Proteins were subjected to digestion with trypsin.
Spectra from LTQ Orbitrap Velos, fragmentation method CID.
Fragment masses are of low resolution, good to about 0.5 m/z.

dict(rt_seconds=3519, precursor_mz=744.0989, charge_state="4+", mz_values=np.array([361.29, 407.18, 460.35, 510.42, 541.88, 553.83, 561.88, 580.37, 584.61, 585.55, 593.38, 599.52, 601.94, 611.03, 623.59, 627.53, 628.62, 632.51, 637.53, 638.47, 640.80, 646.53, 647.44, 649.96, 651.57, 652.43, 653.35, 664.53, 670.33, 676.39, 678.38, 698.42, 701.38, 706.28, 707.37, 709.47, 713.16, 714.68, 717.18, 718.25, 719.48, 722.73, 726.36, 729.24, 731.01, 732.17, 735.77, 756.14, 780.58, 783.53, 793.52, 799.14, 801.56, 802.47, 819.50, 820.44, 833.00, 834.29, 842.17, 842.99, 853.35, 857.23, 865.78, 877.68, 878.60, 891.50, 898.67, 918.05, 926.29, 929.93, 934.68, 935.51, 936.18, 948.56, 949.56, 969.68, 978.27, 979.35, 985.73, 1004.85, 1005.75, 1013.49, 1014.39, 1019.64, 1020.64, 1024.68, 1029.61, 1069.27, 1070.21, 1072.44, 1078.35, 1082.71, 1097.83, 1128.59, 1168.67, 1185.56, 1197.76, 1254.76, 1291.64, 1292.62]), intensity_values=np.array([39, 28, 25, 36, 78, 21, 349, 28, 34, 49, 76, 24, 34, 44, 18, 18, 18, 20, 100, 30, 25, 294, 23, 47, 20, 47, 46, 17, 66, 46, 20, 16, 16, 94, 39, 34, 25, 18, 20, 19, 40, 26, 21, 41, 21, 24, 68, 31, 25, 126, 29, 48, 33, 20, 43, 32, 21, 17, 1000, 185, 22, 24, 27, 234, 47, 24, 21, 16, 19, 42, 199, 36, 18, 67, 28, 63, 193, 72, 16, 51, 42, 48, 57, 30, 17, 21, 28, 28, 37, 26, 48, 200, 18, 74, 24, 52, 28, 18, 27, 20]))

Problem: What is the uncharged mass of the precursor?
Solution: It is 2972.366 Da, since (m/z − 1.00728) × 4 gives that value.

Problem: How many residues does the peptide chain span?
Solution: It has 25 residues.

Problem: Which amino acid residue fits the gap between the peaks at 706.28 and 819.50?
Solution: Gap 113.22: leucine or isoleucine (L/I), residue mass 113.08.

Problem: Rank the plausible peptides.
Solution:
* KLGDEYLEASNAPEEERDFAEYELR | 0.99

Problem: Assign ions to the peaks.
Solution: y4+ at 580.37, y5+ at 709.47, y13++ at 842.17, y13+++ at 561.88, y14++ at 877.68, y15++ at 934.68, y16++ at 978.27, b6+ at 706.28, b7+ at 819.50, b8+ at 948.56, b9+ at 1019.64, b12+ at 1291.64, b12++ at 646.53, b12-H2O++ at 637.53, b6+ isotope at 707.37, b8+ isotope at 949.56, b9+ isotope at 1020.64, b12+ isotope at 1292.62

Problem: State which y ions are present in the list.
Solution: y4, y5, y13, y14, y15 and y16.

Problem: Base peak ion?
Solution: mz=842.17; ion=y13++; description=the last 13 residues (PEEERDFAEYELR), charge 2+